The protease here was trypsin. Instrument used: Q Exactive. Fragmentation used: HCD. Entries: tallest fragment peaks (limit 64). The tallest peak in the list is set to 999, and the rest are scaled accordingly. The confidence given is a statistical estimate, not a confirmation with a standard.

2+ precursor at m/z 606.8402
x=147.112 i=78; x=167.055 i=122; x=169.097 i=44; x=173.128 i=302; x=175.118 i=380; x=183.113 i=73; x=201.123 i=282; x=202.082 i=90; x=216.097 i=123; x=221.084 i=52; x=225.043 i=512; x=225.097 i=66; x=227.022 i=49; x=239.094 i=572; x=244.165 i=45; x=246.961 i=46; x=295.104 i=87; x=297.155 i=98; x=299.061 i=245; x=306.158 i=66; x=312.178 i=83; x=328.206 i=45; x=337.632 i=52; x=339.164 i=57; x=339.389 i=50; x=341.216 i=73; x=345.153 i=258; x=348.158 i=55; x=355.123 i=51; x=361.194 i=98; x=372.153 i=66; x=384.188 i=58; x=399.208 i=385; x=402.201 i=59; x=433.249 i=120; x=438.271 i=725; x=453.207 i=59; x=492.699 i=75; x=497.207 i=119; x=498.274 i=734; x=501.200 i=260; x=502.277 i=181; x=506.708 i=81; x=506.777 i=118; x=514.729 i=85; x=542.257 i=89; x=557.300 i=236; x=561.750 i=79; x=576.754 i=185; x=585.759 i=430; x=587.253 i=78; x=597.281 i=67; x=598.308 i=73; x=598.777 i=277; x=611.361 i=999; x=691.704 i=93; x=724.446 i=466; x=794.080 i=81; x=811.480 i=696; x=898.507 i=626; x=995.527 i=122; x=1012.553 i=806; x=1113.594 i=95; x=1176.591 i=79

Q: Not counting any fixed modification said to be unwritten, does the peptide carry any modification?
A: Negative.

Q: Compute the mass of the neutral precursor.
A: The m/z less the proton mass (1.00728), all multiplied by 2, is 1211.666 Da.

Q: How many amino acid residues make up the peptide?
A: 11 residues.

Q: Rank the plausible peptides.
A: VTNSSIIVSHR
Confidence in the match: high

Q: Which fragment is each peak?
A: y1 = 175.118; y2 = 312.178; y3 = 399.208; y4 = 498.274; y5 = 611.361; y6 = 724.446; y7 = 811.480; y8 = 898.507; y9 = 1012.553; y9++ = 506.777; y10 = 1113.594; y10++ = 557.300; b2 = 201.123; b4 = 402.201; y9-NH3 = 995.527; b2-H2O = 183.113; b3-H2O = 297.155; b4-H2O = 384.188; a2 = 173.128; int. NS = 202.082; int. TN = 216.097; int. SH = 225.097

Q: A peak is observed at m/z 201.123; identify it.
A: The signal at m/z 201.123 is annotated b2: the first 2 residues (VT), charge 1+.

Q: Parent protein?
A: F-box only protein 6 (Fbxo6, Q923V4), residues 241 to 251.